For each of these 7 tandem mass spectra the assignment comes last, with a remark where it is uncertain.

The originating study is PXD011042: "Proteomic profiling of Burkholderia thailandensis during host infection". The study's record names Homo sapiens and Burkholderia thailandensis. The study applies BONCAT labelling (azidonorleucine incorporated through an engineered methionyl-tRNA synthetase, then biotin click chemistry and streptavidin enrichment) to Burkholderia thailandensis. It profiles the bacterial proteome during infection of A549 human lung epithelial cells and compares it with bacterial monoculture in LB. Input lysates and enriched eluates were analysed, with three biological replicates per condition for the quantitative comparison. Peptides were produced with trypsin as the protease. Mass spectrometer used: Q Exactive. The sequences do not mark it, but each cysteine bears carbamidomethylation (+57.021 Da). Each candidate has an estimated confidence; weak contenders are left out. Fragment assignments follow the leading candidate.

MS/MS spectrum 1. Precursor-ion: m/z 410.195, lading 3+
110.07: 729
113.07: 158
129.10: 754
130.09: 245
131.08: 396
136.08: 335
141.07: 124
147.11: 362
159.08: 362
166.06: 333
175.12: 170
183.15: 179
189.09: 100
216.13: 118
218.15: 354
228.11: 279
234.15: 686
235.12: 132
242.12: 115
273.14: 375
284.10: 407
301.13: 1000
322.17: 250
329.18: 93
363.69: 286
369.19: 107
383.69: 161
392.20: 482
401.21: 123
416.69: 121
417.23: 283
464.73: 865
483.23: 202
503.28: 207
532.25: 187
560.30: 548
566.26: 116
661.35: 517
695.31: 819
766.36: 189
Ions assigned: immonium H = 110.07 | y1-H2O = 129.10 | y1-NH3 = 130.09 | immonium Y = 136.08 | y1 = 147.11 | y2-H2O = 216.13 | y2 = 234.15 | a2 = 273.14 | b2 = 301.13 | int PDR = 369.19 | y8 2+ = 464.73 | int PDRN = 483.23 | int PDRNPD = 695.31
Top hit: YHPDRNPDSK - 80%

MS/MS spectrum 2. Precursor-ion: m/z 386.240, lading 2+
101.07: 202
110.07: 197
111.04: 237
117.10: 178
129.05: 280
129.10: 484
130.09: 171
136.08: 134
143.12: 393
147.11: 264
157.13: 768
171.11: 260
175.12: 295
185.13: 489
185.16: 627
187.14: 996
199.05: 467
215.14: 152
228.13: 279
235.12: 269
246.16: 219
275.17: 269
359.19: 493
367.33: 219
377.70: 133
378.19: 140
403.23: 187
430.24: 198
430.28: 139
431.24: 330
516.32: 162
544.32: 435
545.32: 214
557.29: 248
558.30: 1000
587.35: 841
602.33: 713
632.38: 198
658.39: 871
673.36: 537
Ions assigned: immonium Q = 101.07 | y1-H2O = 129.10 | y1-NH3 = 130.09 | y1 = 147.11 | a2 = 157.13 | b2 = 185.13 | y3 = 275.17 | y4 = 403.23 | y5 = 516.32 | y6 = 587.35 | y7 = 658.39
Top hit: IAAIQGAK - 98%

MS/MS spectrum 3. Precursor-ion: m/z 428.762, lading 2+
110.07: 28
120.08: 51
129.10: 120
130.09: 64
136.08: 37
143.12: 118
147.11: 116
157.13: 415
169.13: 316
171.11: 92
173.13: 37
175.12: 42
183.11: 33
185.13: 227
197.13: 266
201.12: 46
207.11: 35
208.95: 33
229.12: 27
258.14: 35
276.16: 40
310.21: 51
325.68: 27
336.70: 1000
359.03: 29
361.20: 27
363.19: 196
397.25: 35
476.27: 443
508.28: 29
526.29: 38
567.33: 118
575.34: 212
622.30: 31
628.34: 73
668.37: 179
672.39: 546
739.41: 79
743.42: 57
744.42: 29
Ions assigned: none made
Top hit: no reliable match

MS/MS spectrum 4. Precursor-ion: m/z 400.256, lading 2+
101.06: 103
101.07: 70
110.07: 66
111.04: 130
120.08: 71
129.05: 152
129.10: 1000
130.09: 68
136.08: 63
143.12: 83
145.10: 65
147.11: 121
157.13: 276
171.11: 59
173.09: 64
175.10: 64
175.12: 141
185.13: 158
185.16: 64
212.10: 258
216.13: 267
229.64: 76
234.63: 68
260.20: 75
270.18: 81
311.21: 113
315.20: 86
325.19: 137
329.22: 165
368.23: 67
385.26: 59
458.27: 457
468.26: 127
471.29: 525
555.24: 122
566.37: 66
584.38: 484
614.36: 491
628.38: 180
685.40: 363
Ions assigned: y1-H2O = 129.10 | y1-NH3 = 130.09 | y1 = 147.11 | b2 = 216.13 | y2 = 260.20 | b3-H2O = 311.21 | int LPN = 325.19 | b3 = 329.22 | y4 = 471.29 | y5 = 584.38
Top hit: SKLPNLK - 65%

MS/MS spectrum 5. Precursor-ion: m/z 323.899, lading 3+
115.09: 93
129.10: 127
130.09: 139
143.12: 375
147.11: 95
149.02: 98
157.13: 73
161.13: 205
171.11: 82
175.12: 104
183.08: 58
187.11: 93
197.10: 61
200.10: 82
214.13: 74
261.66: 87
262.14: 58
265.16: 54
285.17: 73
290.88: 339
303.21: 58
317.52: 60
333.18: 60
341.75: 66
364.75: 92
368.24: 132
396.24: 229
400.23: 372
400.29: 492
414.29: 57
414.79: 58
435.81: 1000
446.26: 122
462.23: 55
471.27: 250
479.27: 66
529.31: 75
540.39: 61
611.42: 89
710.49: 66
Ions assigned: none made
Top hit: none found

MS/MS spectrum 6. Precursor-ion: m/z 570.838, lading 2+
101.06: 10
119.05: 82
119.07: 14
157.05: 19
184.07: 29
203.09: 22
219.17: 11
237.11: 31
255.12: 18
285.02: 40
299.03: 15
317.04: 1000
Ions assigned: none made
Top hit: no reliable match

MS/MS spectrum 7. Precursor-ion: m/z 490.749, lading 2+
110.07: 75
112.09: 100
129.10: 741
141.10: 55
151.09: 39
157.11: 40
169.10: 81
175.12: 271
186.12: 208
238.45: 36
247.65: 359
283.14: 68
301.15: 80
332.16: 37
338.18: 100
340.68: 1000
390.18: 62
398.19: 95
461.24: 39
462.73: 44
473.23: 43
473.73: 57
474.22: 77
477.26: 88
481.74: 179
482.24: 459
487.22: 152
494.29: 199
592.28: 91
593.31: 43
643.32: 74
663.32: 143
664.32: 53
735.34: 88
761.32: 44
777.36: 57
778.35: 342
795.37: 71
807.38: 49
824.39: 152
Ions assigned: immonium R-NH3 = 112.09 | y1-H2O = 157.11 | b2-NH3 = 169.10 | y1 = 175.12 | b2 = 186.12 | b3-H2O = 283.14 | b3 = 301.15 | y5-NH3 2+ = 332.16 | y2 = 338.18 | y5 2+ = 340.68 | y6 2+ = 398.19 | y3-NH3 = 477.26 | parent-H2O 2+ = 481.74 | parent-NH3 2+ = 482.24 | b5 = 487.22 | y3 = 494.29 | y4-NH3 = 592.28 | b6 = 643.32 | y5-NH3 = 663.32 | y6-H2O = 777.36 | y6-NH3 = 778.35 | y6 = 795.37
Top hit: GKDADRYR - 90%